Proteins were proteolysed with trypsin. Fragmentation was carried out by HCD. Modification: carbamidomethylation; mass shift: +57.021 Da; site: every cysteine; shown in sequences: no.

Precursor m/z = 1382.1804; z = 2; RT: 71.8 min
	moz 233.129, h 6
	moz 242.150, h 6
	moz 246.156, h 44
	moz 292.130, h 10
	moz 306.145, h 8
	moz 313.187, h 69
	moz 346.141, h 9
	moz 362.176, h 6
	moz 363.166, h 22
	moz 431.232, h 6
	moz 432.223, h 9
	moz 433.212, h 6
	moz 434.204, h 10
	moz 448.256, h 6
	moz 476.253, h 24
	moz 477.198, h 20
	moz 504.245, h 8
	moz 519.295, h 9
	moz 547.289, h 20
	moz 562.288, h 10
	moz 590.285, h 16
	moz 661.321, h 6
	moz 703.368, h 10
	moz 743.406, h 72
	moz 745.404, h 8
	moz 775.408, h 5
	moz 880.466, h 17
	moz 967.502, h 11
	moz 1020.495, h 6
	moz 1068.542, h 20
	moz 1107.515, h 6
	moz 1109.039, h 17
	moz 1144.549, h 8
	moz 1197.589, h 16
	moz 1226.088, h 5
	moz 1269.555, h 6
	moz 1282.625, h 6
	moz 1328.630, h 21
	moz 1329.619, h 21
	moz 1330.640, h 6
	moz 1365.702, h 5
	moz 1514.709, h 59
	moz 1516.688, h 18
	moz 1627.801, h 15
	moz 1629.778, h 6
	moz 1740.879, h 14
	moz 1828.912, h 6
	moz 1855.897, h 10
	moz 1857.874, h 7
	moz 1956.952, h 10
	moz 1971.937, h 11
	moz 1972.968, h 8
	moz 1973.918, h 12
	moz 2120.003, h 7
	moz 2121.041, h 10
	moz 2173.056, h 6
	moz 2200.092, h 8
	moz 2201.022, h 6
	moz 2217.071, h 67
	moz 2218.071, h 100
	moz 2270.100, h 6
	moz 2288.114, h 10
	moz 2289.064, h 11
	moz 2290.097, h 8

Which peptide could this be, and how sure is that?
AIQYAPYTDLIWMETSHPTIADAR 0.99

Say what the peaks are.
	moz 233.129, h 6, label ?
	moz 242.150, h 6, label int. IQ
	moz 246.156, h 44, label y2
	moz 292.130, h 10, label int. QY
	moz 306.145, h 8, label ?
	moz 313.187, h 69, label b3
	moz 346.141, h 9, label ?
	moz 362.176, h 6, label ?
	moz 363.166, h 22, label int. QYA
	moz 431.232, h 6, label ?
	moz 432.223, h 9, label y4
	moz 433.212, h 6, label int. APYT
	moz 434.204, h 10, label ?
	moz 448.256, h 6, label a4
	moz 476.253, h 24, label b4
	moz 477.198, h 20, label int. PYTD
	moz 504.245, h 8, label ?
	moz 519.295, h 9, label a5
	moz 547.289, h 20, label b5
	moz 562.288, h 10, label ?
	moz 590.285, h 16, label int. PYTDL
	moz 661.321, h 6, label ?
	moz 703.368, h 10, label int. PYTDLI
	moz 743.406, h 72, label y7
	moz 745.404, h 8, label ?
	moz 775.408, h 5, label ?
	moz 880.466, h 17, label y8
	moz 967.502, h 11, label y9
	moz 1020.495, h 6, label ?
	moz 1068.542, h 20, label y10
	moz 1107.515, h 6, label ?
	moz 1109.039, h 17, label y19++
	moz 1144.549, h 8, label y20++
	moz 1197.589, h 16, label y11
	moz 1226.088, h 5, label y21++
	moz 1269.555, h 6, label ?
	moz 1282.625, h 6, label ?
	moz 1328.630, h 21, label y12
	moz 1329.619, h 21, label ?
	moz 1330.640, h 6, label ?
	moz 1365.702, h 5, label ?
	moz 1514.709, h 59, label y13
	moz 1516.688, h 18, label ?
	moz 1627.801, h 15, label y14
	moz 1629.778, h 6, label ?
	moz 1740.879, h 14, label y15
	moz 1828.912, h 6, label ?
	moz 1855.897, h 10, label y16
	moz 1857.874, h 7, label ?
	moz 1956.952, h 10, label y17
	moz 1971.937, h 11, label ?
	moz 1972.968, h 8, label ?
	moz 1973.918, h 12, label ?
	moz 2120.003, h 7, label y18
	moz 2121.041, h 10, label ?
	moz 2173.056, h 6, label ?
	moz 2200.092, h 8, label ?
	moz 2201.022, h 6, label ?
	moz 2217.071, h 67, label y19
	moz 2218.071, h 100, label y19 13C
	moz 2270.100, h 6, label y20-H2O
	moz 2288.114, h 10, label y20
	moz 2289.064, h 11, label ?
	moz 2290.097, h 8, label ?

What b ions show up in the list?
b3, b4 and b5.

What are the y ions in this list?
y2, y4, y7, y8, y9, y10, y11, y12, y13, y14, y15, y16, y17, y18, y19, y20 and y21.

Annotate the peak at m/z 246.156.
That's y2 at m/z 246.156, in other words the last 2 residues (AR), charge 1+.

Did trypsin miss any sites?
Missed sites: 0.